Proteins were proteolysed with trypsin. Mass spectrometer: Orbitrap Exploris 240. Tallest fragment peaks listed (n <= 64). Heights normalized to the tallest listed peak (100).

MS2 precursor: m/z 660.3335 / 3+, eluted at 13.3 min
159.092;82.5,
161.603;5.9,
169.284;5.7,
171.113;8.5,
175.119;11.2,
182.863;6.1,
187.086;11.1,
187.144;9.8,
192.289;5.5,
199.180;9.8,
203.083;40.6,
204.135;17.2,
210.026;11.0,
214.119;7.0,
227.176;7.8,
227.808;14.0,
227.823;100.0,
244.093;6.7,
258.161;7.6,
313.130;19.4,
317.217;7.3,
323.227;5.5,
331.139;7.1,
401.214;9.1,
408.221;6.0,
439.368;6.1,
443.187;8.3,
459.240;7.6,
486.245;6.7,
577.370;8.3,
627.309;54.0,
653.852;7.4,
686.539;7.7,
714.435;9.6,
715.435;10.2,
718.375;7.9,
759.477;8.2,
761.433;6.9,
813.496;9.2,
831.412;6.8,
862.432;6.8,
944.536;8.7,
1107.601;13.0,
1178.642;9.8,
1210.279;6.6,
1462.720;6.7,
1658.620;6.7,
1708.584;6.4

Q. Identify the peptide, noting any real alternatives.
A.
#1 GSWVNEQAYMVHFLLGK, 99%

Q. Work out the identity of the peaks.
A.
m/z 204.135: y2
m/z 317.217: y3
m/z 577.370: y5
m/z 714.435: y6
m/z 813.496: y7
m/z 944.536: y8
m/z 1107.601: y9
m/z 1178.642: y10
m/z 653.852: y11(2+)
m/z 718.375: y12(2+)
m/z 331.139: b3
m/z 313.130: b3-H2O
m/z 443.187: NEQA internal
m/z 159.092: immonium W

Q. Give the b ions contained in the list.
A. b3.

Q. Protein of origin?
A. Periplasmic nitrate reductase (napA, Q9PPD9), residues 425 to 441.

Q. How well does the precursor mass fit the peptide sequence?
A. The error is +0.8 ppm, given a calculated m/z of 660.3330.